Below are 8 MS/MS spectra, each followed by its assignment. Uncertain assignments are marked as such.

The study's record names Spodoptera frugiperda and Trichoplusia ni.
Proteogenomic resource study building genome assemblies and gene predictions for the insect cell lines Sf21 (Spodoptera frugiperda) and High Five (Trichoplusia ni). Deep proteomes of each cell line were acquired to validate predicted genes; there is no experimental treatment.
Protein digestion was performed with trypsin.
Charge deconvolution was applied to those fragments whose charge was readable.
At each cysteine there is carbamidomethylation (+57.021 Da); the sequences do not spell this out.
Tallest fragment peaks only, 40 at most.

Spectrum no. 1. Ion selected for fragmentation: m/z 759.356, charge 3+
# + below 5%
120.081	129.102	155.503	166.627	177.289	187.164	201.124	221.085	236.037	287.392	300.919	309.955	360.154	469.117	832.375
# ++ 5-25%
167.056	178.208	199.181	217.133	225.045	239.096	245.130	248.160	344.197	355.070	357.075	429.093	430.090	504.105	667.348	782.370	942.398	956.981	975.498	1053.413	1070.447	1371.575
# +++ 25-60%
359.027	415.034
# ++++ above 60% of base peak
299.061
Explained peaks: y2 +TK = 248.160; y6 = 667.348; y7 +N(deam) = 782.370; y8 +C = 942.398; y9 +Q = 1070.447; y12 +TAE = 1371.575; y1-H2O = 129.102; y9-NH3 = 1053.413; a2 = 199.181; int. PFV = 344.197; int. DPF = 360.154; Imm-F = 120.081
Top hit: IIGYDPFVTAEQCN(deam)SFNATK
Reliability: favoured
Alternatives: IIGYDPFVTAEQCNSFN(deam)ATK [outside chance]
Same sequence; the site is what is uncertain.
Species: Trichoplusia ni
Precursor neutral mass: 2275.046 Da

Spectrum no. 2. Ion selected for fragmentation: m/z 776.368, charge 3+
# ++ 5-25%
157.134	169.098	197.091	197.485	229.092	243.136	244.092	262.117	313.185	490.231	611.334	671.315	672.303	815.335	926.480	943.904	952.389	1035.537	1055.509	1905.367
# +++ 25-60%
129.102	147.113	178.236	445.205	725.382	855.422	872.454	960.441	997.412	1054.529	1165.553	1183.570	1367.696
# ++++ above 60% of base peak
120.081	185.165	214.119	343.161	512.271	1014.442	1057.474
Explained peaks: y1 +K = 147.113; y4 +YTT = 512.271; y5 +V = 611.334; y6 +N = 725.382; y7 +F = 872.454; y9 +Q(-nh3)A = 1054.529; y10 +E = 1183.570; y12 +AL = 1367.696; b2 +VN = 214.119; b3 +E = 343.161; b4 +F = 490.231; y1-H2O = 129.102; y7-NH3 = 855.422; y10-H2O = 1165.553; b2-NH3 = 197.091; b7-NH3 = 815.335; b9-NH3 = 1014.442; int. NN = 229.092; int. LE = 243.136; int. NE = 244.092; int. FN = 262.117; int. QAL = 313.185; Imm-F = 120.081
Top hit: VNEFNNNQALEQ(-nh3)AFNVYTTK
Reliability: outside chance
Alternatives: VNEFN(-nh3)NNQALEQAFNVYTTK [outside chance]; VNEFNN(-nh3)NQALEQAFNVYTTK [outside chance]; VNEFNNN(-nh3)QALEQAFNVYTTK [outside chance]
Same sequence; the site is what is uncertain.
Precursor neutral mass: 2326.082 Da

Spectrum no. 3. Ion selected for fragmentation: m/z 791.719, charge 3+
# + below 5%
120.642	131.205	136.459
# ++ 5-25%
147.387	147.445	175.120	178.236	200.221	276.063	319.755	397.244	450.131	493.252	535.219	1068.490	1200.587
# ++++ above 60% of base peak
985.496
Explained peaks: y1 +R = 175.120; y8 = 985.496; y8++ = 493.252; y10 +SQ = 1200.587; b4 = 450.131; int. CD = 276.063; int. PVTV = 397.244
Top hit: SSCDIPVTVVNSQPQEDIVER selected as M+1
Reliability: uncertain
Alternatives: none
Precursor neutral mass: 2372.135 Da (M+1 peak)

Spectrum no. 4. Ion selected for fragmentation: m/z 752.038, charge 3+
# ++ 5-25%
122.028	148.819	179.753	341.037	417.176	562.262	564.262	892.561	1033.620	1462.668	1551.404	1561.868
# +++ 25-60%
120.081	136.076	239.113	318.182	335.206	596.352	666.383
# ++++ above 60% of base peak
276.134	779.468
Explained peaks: y6 = 666.383; y7 +L = 779.468; y8 +L = 892.561; b2 +TH = 239.113; Imm-Y = 136.076
Top hit: THPEVTM(ox)N(deam)GASGYLLSGYVLK
Reliability: uncertain
Alternatives: none
Precursor neutral mass: 2253.092 Da

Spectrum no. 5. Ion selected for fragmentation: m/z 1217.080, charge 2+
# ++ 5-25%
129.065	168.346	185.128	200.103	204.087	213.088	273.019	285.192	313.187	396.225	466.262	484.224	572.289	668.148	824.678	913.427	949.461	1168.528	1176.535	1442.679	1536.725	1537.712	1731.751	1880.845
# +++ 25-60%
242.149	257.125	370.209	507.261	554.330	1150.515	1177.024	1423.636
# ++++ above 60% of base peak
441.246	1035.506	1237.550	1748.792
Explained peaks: y5 = 507.261; y11 = 1150.515; y12 +S = 1237.550; y13 +W = 1423.636; y14 +L = 1536.725; y16 +PD = 1748.792; b2 +AL = 185.128; b3 +G = 242.149; b4 +A = 313.187; b5 +Q = 441.246; b6 +I = 554.330; y16-NH3 = 1731.751; a4 = 285.192; int. GA = 129.065; int. AQ = 200.103; int. PD = 213.088; int. GAQ = 257.125; int. LGAQ = 370.209
Top hit: ALGAQIMPDLWSN(deam)SNNNVMGTAK
Reliability: favoured
Alternatives: ALGAQIMPDLWSNSNN(deam)NVMGTAK [outside chance]; ALGAQIMPDLWSNSN(deam)NNVMGTAK [outside chance]; ALGAQIMPDLWSNSNNN(deam)VMGTAK [outside chance]
Same sequence; the site is what is uncertain.
Species: Trichoplusia ni
Precursor neutral mass: 2432.145 Da

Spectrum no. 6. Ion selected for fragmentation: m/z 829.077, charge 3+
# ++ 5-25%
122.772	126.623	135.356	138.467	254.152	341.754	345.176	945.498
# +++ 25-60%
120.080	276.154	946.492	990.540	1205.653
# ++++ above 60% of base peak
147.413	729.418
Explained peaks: y2 +EK = 276.154; y7 = 729.418; y9 +DT = 945.498; y11 +FL = 1205.653; int. PGV = 254.152; Imm-F = 120.080
Top hit: AMTYQN(deam)DTQIIFLDTPGVVTEK
Reliability: uncertain
Alternatives: AMTYQNDTQ(deam)IIFLDTPGVVTEK [outside chance]; AMTYQ(deam)NDTQIIFLDTPGVVTEK [outside chance]
Precursor neutral mass: 2484.209 Da

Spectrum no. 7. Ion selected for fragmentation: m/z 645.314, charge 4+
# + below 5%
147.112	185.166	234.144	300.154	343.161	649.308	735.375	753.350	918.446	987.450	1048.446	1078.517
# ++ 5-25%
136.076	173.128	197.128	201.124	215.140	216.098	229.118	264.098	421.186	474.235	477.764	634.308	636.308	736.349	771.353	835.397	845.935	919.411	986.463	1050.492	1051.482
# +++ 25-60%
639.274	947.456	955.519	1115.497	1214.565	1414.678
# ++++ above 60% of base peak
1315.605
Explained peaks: y1 +K = 147.112; y4 +CGG = 421.186; y6 +NV = 634.308; y7 +H = 771.353; y9 +NT = 986.463; y10 +E = 1115.497; y11 +V = 1214.565; y12 +T = 1315.605; y13 +V = 1414.678; b6 = 639.274; b8 +PV = 835.397; b10 +TN = 1050.492; y12-H2O++ = 649.308; b9-H2O = 918.446; int. VT-CO = 173.128; int. PV = 197.128; int. VT = 201.124; int. TN = 216.098; int. VE = 229.118; int. VEN = 343.161
Top hit: GTDVHEPVTNLVTVENTHNVCGGK selected as M+1
Reliability: secure
Alternatives: none
Chemical formula: C107H173N33O39S
Share of listed intensity explained: 66%
Species: Trichoplusia ni
Precursor neutral mass: 2577.227 Da (M+1 peak)

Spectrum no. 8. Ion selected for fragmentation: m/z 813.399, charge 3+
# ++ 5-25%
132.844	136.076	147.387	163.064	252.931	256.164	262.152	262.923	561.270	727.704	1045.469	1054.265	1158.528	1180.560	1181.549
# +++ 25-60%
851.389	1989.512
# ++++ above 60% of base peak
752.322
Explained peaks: y2 +SR = 262.152; y6 = 752.322; y7 +V = 851.389; y10 +TEV = 1180.560; b10 = 1045.469; Imm-Y = 136.076
Top hit: TIAMQNTNGNIVTEVVPYDDSR selected as M+1
Reliability: uncertain
Alternatives: none
Precursor neutral mass: 2437.175 Da (M+1 peak)